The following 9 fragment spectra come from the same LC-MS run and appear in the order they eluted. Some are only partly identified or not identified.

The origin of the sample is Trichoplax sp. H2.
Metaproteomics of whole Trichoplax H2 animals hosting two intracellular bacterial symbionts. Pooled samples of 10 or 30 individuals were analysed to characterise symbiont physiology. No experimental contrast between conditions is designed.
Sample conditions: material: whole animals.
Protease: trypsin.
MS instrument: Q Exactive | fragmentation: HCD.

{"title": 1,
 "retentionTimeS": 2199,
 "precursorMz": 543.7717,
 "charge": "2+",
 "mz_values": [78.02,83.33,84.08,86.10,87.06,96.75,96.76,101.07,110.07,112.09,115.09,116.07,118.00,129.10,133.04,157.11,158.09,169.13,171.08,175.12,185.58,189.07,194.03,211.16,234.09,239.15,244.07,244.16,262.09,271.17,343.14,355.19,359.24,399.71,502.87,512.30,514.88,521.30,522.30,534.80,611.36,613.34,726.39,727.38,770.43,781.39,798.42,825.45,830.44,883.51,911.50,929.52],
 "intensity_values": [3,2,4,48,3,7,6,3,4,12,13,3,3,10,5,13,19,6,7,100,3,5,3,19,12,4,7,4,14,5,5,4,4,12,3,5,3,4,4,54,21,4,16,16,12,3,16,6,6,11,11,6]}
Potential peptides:
- C[+57.0215]TVDGGPRPK (prob. 85%)
Mods: carbamidomethylation on C1 | Molecular formula: C44H75N15O15S | Mass error: +0.1 ppm | Bonds covered: 4 of 9 | Protein match: Uncharacterized protein (TRIADDRAFT_33302, B3SCJ5) | Position in protein: 189-198
Labelled peaks:
611.36,y6
726.39,y7
262.09,b2
112.09,immonium R-NH3
234.09,a2
129.10,y1-H2O
244.07,b2-H2O
825.45,y8
343.14,b3-H2O
133.04,a1
244.16,y2
84.08,immonium K-NH3

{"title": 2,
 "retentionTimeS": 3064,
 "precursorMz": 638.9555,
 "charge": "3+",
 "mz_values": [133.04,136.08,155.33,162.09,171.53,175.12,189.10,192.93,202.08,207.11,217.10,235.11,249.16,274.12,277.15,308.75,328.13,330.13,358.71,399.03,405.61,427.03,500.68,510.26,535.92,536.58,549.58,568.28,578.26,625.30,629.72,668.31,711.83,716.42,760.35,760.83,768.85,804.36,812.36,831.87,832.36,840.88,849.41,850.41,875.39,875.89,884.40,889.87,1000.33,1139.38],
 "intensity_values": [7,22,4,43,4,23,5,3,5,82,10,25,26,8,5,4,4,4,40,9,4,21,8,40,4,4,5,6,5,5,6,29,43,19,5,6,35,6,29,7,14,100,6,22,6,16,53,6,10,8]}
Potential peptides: unassigned

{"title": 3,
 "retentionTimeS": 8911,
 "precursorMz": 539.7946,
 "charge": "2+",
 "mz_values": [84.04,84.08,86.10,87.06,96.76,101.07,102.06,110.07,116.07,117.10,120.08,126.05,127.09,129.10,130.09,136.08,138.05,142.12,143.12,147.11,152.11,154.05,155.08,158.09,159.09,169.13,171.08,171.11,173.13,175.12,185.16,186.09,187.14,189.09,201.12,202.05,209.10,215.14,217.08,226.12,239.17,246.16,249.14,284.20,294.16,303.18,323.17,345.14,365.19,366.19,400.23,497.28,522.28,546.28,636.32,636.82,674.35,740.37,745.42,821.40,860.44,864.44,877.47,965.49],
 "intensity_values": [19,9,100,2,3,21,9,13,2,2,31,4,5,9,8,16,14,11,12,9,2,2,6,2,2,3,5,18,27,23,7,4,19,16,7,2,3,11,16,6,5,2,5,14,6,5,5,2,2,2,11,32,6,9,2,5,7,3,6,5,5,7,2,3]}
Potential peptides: no peptide assigned

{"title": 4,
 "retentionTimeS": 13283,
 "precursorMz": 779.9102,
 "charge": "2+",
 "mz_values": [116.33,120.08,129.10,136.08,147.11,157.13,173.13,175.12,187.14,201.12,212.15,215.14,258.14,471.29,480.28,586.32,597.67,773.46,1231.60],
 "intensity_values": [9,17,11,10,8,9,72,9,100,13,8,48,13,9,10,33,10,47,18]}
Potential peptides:
- TIIDDNNPPVSFVK (prob. 90%)
Mods: none | Molecular formula: C70H111N17O23 | Mass error: +1.3 ppm | Bonds covered: 5 of 13 | Protein match: WDR5-like beta-propeller domain-containing protein (TRIADDRAFT_53331, B3RNX9) | Position in protein: 197-210
Labelled peaks:
187.14,a2
215.14,b2
773.46,y7
1231.60,y11
120.08,immonium F
129.10,y1-H2O
480.28,y4
147.11,y1

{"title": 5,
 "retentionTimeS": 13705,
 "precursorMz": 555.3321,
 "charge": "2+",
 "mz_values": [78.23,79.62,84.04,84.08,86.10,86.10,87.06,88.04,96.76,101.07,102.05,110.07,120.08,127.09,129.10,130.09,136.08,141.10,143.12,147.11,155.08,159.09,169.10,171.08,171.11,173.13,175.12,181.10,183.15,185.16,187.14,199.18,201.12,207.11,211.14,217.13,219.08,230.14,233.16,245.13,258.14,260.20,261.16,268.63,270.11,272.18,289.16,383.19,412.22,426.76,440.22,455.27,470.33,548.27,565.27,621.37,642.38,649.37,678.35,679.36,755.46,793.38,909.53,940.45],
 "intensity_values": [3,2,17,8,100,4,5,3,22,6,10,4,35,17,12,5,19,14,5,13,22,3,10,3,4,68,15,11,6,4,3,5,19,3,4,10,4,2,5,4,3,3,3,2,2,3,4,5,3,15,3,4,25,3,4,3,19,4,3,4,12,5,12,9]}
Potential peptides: not identified

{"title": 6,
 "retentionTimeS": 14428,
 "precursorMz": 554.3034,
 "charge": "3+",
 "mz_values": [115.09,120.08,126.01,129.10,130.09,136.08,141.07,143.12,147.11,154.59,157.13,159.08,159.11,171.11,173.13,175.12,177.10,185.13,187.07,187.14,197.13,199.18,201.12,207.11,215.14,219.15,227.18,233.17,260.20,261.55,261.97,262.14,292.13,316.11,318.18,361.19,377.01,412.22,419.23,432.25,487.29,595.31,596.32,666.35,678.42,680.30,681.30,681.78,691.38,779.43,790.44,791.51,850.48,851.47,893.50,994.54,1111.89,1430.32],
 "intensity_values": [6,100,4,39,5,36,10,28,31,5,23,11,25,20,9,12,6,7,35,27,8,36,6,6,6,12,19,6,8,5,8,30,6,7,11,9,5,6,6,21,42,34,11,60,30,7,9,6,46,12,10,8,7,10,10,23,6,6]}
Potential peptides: none found

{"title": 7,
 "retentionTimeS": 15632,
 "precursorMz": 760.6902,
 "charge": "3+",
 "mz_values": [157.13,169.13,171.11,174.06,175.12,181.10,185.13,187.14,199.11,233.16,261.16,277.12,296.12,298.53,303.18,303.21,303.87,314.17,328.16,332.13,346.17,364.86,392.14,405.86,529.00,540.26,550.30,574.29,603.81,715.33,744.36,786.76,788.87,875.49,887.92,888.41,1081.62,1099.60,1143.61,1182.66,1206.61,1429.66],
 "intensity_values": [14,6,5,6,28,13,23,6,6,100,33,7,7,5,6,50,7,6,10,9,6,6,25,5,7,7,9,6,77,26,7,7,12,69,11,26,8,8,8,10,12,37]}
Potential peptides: unknown

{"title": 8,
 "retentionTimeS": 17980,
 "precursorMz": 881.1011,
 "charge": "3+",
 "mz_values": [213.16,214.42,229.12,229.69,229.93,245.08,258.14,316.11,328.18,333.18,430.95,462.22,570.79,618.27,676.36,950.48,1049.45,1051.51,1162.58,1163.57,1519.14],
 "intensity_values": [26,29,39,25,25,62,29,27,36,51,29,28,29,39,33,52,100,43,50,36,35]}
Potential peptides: no peptide assigned

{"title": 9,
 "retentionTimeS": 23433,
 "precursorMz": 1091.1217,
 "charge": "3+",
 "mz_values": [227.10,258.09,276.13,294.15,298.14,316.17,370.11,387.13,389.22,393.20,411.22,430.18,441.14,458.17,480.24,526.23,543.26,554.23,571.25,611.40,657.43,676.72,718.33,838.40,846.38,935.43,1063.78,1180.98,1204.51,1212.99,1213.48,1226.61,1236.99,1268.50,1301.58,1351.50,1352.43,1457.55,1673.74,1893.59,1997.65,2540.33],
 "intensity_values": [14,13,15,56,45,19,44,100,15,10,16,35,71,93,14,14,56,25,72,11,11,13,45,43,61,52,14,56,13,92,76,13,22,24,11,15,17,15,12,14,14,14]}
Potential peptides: unidentified